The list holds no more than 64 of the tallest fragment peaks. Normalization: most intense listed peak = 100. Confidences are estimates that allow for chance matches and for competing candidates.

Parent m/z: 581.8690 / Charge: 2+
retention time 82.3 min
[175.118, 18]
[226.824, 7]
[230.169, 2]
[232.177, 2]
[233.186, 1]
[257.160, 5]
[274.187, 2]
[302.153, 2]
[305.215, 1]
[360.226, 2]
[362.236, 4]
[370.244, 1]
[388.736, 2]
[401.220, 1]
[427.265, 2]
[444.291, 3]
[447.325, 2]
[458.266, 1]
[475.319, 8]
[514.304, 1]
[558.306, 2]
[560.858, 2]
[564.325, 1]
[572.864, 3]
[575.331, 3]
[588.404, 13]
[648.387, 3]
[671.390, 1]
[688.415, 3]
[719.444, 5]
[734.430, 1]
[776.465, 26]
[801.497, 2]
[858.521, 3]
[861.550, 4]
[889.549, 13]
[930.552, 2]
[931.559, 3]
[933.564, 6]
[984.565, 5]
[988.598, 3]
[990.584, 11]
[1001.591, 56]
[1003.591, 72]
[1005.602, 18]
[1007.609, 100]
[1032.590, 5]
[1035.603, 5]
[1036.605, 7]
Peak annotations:
175.118	y1
257.160	y2-NH3
274.187	y2
302.153	int LMG
305.215	intact tag
362.236	b1
370.244	y3-NH3
401.220	int MGLV
427.265	y4-NH3
444.291	y4
447.325	a2
475.319	b2
558.306	y5-NH3
572.864	prec-H2O++
575.331	y5
588.404	b3
671.390	y6-NH3
688.415	y6
719.444	b4
776.465	b5
801.497	y7
861.550	a6
889.549	b6
Shortlist:
1. [TMTpro]-GILMGLVR	almost certain, 99%
Formula: C46[13C]7H96N12[15N]2O12S
Calculated monoisotopic mass: 1161.7228 Da
Precursor mass error: +0.5 ppm
Matched intensity: 28%
Cleavages seen: 7 of 7
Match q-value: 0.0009
Precursor neutral mass: 1161.723 Da

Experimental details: Proteins were subjected to digestion with trypsin. Measured on Orbitrap Fusion Lumos.